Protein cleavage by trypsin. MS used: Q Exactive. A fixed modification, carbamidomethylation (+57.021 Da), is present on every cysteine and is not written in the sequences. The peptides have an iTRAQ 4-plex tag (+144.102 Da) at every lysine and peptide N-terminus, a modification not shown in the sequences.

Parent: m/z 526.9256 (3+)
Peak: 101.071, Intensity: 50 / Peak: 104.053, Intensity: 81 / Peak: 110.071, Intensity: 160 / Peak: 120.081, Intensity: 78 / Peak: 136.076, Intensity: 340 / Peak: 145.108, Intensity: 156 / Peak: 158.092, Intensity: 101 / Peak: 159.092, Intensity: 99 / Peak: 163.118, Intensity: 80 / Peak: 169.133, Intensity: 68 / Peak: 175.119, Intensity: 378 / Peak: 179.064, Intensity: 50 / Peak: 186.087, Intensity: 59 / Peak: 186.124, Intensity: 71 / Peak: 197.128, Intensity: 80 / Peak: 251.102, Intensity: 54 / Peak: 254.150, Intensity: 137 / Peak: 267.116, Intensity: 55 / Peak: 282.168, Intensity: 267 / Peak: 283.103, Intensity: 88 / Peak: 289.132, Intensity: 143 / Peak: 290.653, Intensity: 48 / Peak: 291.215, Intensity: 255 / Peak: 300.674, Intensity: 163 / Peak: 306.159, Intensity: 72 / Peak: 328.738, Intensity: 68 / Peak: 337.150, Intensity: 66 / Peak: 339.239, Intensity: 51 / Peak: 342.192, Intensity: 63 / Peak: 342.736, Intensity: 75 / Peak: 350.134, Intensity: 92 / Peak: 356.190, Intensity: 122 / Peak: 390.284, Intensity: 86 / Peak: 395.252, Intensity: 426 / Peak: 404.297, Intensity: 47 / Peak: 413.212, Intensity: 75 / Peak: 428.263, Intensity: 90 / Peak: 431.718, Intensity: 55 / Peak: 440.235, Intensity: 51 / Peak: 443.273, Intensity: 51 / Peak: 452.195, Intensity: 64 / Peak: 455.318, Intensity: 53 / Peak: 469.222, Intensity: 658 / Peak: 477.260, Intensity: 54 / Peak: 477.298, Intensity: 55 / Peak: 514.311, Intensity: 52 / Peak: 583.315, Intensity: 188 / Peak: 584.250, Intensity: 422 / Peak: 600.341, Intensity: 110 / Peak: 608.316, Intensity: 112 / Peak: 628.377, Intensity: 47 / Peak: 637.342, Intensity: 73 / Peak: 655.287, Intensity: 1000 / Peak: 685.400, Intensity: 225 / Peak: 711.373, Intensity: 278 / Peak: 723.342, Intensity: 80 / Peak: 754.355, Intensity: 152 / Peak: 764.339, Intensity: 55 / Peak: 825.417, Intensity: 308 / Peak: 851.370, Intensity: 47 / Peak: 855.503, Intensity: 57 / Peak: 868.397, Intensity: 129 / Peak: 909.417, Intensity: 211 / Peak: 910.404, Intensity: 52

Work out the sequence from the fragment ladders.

Neutral mass 1577.755 Da (precursor m/z 526.9256, 3+).

y ladder as read from the C-terminus, with water plus a proton (19.018) as the base:
y1 175.119: +156.101 = R
y2 306.159: +131.040 = M
y3 469.222: +163.063 = Y
y4 584.250: +115.028 = D
y5 655.287: +71.037 = A
y6 754.355: +99.068 = V
y7 868.397: +114.042 = N
How far from the last y ion to MH+? 710.37 = a gap that this step does not resolve

b-ion series, N-terminus onward, starting at 1.007 (a proton):
b1 282.168: +281.161 = H with the terminal +144.10
b2 395.252: +113.084 = L/I
b4 583.315: +188.063 = possibly G + M, or S + T
b5 711.373: +128.058 = Q
b6 825.417: +114.044 = N

The steps fix HL<188.063>QNVADYMR, where a mass stands for residues that they leave open. Leu and Ile weigh the same, so both are written L.

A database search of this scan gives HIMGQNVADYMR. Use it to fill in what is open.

Gap 188.063 -> MG (188.062)
Its calculated mass is 1577.756 Da, and the precursor gives 1577.755.

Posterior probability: 99%
Marked peaks: 175.119 = y1, 306.159 = y2, 469.222 = y3, 584.250 = y4, 655.287 = y5, 754.355 = y6, 868.397 = y7, 282.168 = b1, 395.252 = b2, 583.315 = b4, 711.373 = b5, 356.190 = b5++, 825.417 = b6, 413.212 = b6++, 158.092 = y1-NH3, 289.132 = y2-NH3, 452.195 = y3-NH3, 851.370 = y7-NH3, 186.087 = GQ internal, 350.134 = ADY internal, 101.071 = imm Q, 104.053 = imm M, 110.071 = imm H, 136.076 = imm Y, 145.108 = tag ion